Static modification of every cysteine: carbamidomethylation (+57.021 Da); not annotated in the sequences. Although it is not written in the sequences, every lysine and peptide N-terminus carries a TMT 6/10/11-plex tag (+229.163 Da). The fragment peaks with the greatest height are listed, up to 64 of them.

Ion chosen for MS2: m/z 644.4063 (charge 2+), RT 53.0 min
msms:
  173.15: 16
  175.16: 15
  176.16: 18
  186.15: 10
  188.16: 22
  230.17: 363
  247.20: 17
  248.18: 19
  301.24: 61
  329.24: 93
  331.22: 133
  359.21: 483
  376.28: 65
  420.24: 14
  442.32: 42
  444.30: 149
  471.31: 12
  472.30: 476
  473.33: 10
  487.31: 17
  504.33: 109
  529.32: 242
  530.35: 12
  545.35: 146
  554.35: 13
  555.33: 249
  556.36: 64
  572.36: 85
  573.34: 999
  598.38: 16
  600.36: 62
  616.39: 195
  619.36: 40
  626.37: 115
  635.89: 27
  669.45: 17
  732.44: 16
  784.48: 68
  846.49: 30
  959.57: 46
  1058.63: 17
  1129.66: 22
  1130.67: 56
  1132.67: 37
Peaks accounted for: y1+ +K = 376.28; y2+ +Q = 504.33; y3+ +D = 619.36; y4+ +I = 732.44; y5+ +N = 846.49; y6+ +L = 959.57; b1+ +V = 329.24; b2+ +L = 442.32; b3+ +N = 556.36; b4+ +I = 669.45; b5+ +D = 784.48; y2-NH3+ = 487.31; a1+ = 301.24; precursor-NH3++ = 635.89; whole tag = 230.17
Candidates:
1. VLNIDQK [highly likely]
Precursor error: +1.3 ppm | Share of listed intensity explained: 22% | Bonds covered: 6 of 6 | Protein: Protein archease (Zbtb8os, Q505B7)

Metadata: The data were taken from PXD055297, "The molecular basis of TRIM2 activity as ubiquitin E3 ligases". The study's record names Homo sapiens and Mus musculus. The proteins had been digested by trypsin. Precursor fragmentation: HCD.